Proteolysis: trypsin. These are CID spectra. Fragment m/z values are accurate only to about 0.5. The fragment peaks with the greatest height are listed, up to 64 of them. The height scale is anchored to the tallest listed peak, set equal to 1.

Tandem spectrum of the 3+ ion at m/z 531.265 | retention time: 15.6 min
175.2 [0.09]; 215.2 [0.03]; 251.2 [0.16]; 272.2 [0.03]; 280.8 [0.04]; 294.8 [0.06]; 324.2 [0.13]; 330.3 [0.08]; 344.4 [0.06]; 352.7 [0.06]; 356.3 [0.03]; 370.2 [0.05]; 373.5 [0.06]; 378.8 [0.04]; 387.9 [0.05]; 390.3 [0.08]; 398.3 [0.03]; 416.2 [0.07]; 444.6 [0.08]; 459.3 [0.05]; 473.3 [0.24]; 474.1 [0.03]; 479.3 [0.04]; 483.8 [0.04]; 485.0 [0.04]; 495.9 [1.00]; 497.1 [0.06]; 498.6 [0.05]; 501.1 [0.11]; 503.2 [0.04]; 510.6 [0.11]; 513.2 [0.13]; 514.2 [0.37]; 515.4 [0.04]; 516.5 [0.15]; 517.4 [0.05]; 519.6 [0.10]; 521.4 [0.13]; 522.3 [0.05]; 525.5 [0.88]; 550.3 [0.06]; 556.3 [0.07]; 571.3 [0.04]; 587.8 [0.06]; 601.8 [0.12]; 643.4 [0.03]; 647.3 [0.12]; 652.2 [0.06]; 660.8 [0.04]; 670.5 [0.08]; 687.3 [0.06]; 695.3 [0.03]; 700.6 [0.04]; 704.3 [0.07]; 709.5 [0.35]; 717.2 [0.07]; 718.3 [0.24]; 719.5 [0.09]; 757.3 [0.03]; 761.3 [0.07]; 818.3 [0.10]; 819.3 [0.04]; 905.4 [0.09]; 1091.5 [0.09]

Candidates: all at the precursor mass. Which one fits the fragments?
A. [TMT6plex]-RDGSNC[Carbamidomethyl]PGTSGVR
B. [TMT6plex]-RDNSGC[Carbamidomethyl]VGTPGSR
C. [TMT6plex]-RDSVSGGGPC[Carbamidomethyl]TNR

C: [TMT6plex]-RDSVSGGGPC[Carbamidomethyl]TNR.

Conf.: 99%
Fragment assignments: 175.2 (y1 +R) | 390.3 (y3 +TN) | 550.3 (y4 +C[Carbamidomethyl]) | 647.3 (y5 +P) | 324.2 (y5²⁺) | 704.3 (y6 +G) | 352.7 (y6²⁺) | 761.3 (y7 +G) | 818.3 (y8 +G) | 905.4 (y9 +S) | 1091.5 (y11 +SV) | 501.1 (b2 +[TMT6plex]-RD) | 251.2 (b2²⁺) | 416.2 (b6²⁺) | 601.8 (b10²⁺) | 709.5 (b12²⁺ +TN) | 571.3 (b3-NH3) | 473.3 (b8²⁺ or a2) | 513.2 (b9-NH3²⁺ or b9-H2O²⁺) | 525.5 (precursor-H2O³⁺) | 819.3 (y8 iso1)